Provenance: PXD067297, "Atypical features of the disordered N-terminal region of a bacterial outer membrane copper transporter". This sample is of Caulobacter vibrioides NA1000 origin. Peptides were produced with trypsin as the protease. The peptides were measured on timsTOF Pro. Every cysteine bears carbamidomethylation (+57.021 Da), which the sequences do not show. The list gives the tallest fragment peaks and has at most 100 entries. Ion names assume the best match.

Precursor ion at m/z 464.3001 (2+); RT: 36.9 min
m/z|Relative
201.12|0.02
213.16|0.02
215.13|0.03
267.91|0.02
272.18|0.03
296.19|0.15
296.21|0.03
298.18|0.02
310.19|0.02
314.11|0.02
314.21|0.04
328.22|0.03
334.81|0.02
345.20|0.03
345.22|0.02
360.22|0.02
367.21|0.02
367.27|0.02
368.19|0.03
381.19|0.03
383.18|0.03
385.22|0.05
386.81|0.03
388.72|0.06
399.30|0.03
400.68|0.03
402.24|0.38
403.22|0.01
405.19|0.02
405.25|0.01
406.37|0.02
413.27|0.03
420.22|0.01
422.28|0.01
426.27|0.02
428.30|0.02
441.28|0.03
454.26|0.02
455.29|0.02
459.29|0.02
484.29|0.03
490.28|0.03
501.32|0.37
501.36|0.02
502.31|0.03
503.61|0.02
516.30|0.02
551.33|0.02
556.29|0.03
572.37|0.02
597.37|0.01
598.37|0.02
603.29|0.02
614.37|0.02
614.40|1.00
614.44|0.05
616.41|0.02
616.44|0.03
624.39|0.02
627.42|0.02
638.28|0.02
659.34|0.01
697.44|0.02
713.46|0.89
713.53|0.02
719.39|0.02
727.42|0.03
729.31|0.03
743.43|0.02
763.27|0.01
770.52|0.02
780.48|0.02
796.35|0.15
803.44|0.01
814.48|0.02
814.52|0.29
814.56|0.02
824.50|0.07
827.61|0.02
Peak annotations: 201.12 internal TV; 213.16 internal VL; 296.19 b3-H2O+; 314.21 b3+; 345.22 y3+; 385.22 y4-NH3+; 402.24 y4+; 455.29 precursor-H2O++; 484.29 y5-NH3+; 501.32 y5+; 597.37 y6-NH3+; 614.40 y6+; 713.46 y7+; 814.52 y8+
Best candidate: LTVLVGGLR (firm)
Modifications: none; Molecular formula: C42H78N12O11; Calculated monoisotopic mass: 926.5913 Da; Error: -6.1 ppm; Share of listed intensity explained: 67%; Cleavages seen: 6 of 8; From protein: Catalase-peroxidase (katG, O31066); Protein's organism: Caulobacter vibrioides; Neutral mass: 926.586 Da; Peptide ends: one end was not made by the enzyme; Order not shown by the fragments: G7-R9